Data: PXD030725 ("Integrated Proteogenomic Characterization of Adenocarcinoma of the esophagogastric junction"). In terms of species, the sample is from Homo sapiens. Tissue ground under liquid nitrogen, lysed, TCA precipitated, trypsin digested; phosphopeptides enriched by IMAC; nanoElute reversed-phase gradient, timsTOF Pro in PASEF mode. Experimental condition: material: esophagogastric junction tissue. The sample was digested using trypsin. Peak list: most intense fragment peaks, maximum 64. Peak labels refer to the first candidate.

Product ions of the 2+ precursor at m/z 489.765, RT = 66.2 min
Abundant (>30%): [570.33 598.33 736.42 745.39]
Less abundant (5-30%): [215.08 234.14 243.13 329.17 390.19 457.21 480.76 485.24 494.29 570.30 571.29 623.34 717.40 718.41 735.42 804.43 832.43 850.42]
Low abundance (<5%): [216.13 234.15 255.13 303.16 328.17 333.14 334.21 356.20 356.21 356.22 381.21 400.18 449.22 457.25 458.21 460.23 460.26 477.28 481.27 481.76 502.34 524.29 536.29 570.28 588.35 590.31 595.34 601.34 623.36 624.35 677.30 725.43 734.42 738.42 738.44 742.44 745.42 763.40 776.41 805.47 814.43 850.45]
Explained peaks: -
Hits: not identified
Observed mass: 977.515 Da